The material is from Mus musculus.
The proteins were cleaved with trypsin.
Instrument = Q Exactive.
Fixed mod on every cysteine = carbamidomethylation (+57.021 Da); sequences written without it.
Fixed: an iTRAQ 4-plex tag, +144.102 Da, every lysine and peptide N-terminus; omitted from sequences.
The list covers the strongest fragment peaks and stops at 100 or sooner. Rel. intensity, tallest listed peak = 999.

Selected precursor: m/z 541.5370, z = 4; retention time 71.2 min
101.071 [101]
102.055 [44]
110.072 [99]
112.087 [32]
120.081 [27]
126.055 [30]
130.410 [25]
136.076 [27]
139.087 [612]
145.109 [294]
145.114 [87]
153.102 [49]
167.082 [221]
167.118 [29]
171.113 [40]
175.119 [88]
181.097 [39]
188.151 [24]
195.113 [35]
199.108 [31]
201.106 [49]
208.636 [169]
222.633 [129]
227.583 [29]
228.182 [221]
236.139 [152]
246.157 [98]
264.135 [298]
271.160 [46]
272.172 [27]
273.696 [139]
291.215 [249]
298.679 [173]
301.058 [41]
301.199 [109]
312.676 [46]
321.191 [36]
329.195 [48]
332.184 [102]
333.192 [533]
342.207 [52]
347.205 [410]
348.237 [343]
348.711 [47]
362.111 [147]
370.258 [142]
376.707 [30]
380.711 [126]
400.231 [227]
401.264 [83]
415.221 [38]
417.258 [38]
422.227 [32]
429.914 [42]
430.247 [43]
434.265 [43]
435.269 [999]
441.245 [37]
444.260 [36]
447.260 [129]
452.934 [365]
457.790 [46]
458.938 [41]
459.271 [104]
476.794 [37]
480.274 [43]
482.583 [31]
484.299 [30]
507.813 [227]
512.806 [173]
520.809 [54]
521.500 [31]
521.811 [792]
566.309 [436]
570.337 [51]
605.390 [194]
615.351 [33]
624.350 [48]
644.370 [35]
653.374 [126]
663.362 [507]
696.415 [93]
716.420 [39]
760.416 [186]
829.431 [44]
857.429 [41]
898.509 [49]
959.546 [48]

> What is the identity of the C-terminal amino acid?
K = lysine.

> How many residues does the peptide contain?
Number of residues: 16.

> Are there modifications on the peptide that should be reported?
Yes. Present: phosphorylation on S10.

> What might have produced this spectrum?
TTPPTQKPPS(+79.97)PPMSGK (98%)

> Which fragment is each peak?
101.071 (Q immonium), 145.109 (cleaved tag), 167.118 (internal PP-CO), 171.113 (internal TP-CO), 181.097 (internal TP-H2O), 195.113 (internal PP), 199.108 (internal TP), 246.157 (b1), 291.215 (y1), 329.195 (b2-H2O), 332.184 (y5++), 347.205 (b2), 348.237 (y2), 362.111 (internal PPS(+79.97)), 370.258 (internal KP), 380.711 (y6++), 401.264 (internal QK), 415.221 (y7-H3PO4++), 417.258 (y3-H2O), 435.269 (y3), 444.260 (b3), 512.806 (b7-H2O++), 521.811 (b7++), 566.309 (y4), 570.337 (b8++), 624.350 (b5-H2O), 653.374 (b10-H3PO4++), 663.362 (y5), 696.415 (internal PPTQK), 760.416 (y6), 829.431 (y7-H3PO4)

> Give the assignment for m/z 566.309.
Ion y4 is the peak at m/z 566.309: the last 4 residues (MSGK), charge 1+.